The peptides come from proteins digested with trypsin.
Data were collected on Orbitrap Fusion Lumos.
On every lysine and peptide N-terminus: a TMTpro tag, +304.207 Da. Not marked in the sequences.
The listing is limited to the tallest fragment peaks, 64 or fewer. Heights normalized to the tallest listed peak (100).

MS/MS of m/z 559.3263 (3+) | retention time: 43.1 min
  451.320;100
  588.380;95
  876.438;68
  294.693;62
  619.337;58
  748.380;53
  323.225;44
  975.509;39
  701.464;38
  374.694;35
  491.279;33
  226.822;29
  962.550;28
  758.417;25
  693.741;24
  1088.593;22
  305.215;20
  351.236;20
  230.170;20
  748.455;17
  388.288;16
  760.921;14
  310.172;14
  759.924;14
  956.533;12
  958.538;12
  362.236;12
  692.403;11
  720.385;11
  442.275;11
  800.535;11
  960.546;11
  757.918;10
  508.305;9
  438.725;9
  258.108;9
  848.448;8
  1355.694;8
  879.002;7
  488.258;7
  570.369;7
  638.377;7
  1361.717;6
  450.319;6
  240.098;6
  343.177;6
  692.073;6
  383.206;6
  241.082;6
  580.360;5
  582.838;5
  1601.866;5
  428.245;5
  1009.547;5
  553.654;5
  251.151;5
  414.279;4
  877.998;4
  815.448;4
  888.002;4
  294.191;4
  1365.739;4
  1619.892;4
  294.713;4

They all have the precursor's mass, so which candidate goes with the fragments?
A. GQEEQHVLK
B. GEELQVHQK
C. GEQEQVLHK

Candidate C. Series b and y, matched ions: 6 for A, 4 for B and 13 for C.

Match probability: 0.99
What each peak is: y1 = 451.320, y2 = 588.380, b5 = 876.438, y2^2 = 294.693, b3 = 619.337, b4 = 748.380, b6 = 975.509, y3 = 701.464, b2 = 491.279, b7 = 1088.593, cleaved tag = 305.215, y3^2 = 351.236, b1 = 362.236, a4 = 720.385, y4 = 800.535, int EQ = 258.108, a5 = 848.448, y2-H2O = 570.369, int EQ-H2O = 240.098, prec-NH3^3 = 553.654, int LH = 251.151